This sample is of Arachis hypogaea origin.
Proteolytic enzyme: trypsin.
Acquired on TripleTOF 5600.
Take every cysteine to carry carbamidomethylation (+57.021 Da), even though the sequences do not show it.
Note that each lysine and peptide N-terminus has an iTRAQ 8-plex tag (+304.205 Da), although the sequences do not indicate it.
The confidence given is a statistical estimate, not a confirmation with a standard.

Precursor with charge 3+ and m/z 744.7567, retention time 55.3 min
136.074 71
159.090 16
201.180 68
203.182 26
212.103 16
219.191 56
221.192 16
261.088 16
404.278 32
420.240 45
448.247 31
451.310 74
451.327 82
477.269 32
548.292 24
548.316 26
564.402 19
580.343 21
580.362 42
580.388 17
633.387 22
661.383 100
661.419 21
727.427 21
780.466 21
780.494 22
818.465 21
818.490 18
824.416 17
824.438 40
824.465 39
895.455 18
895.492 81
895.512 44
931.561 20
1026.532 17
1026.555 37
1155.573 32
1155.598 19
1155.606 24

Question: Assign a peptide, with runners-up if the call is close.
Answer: GDALYAMELALSLEK
Confidence: 99%

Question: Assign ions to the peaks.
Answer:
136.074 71 Imm-Y
159.090 16 ?
201.180 68 ?
203.182 26 ?
212.103 16 ?
219.191 56 ?
221.192 16 ?
261.088 16 ?
404.278 32 ?
420.240 45 ?
448.247 31 ?
451.310 74 y1
451.327 82 ?
477.269 32 b2
548.292 24 b3
548.316 26 ?
564.402 19 ?
580.343 21 ?
580.362 42 y2
580.388 17 ?
633.387 22 a4
661.383 100 b4
661.419 21 ?
727.427 21 ?
780.466 21 y4
780.494 22 ?
818.465 21 ?
818.490 18 ?
824.416 17 ?
824.438 40 b5
824.465 39 ?
895.455 18 ?
895.492 81 b6
895.512 44 ?
931.561 20 ?
1026.532 17 b7
1026.555 37 ?
1155.573 32 b8
1155.598 19 ?
1155.606 24 ?

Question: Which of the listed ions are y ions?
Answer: y1, y2 and y4.

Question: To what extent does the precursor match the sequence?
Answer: Calc. m/z 744.7517, error +6.7 ppm.

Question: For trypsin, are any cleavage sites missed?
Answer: No, none.